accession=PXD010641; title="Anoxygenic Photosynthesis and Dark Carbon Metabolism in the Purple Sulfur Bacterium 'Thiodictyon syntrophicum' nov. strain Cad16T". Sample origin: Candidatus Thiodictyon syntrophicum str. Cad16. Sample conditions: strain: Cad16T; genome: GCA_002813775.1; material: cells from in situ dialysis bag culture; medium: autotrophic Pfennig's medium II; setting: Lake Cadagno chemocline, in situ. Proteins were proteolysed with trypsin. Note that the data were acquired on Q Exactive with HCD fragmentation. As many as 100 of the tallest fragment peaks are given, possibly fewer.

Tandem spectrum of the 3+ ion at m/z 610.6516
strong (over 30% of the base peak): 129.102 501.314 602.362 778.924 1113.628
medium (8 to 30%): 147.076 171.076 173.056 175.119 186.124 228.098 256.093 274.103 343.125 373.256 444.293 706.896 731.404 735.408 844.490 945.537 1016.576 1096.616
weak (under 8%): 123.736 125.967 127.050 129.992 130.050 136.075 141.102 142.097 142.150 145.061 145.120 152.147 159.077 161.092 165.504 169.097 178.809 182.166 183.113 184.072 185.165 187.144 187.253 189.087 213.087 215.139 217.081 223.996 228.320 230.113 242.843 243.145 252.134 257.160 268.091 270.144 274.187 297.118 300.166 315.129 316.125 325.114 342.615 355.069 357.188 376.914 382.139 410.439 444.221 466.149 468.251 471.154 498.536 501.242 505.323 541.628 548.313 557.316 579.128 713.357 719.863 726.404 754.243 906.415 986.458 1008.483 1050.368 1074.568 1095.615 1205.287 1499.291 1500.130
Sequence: GDTSGGGGKPATLETGAVVR
ID confidence: near certain
Modified residues: none
Molecular formula: C75H128N24O29
Theoretical neutral mass: 1828.9279 Da
Error: +2.8 ppm
Cleavages seen: 15 of 19
Assigned peaks: internal-PA-CO = 141.10 | a2 = 145.06 | internal-TG = 159.08 | internal-TS-CO = 161.09 | internal-PA = 169.10 | internal-TS-H2O = 171.08 | b2 = 173.06 | y1 = 175.12 | internal-GK = 186.12 | internal-TL-CO = 187.14 | internal-TS = 189.09 | internal-TL = 215.14 | internal-DT = 217.08 | internal-TGA = 230.11 | internal-GGK = 243.15 | internal-PAT-H2O = 252.13 | b3-H2O = 256.09 | y2-NH3 = 257.16 | internal-PAT = 270.14 | b3 = 274.10 | y2 = 274.19 | internal-GGGK = 300.17 | b4-H2O = 343.13 | y3 = 373.26 | y4 = 444.29 | y5 = 501.31 | y11-H2O²⁺ = 548.31 | y11²⁺ = 557.32 | y6 = 602.36 | y15²⁺ = 706.90 | y16-H2O²⁺ = 726.40 | y7 = 731.40 | y16²⁺ = 735.41 | y17²⁺ = 778.92 | y8 = 844.49 | y9 = 945.54 | b12 = 986.46 | y10 = 1016.58 | y11-H2O = 1095.62 | y11 = 1113.63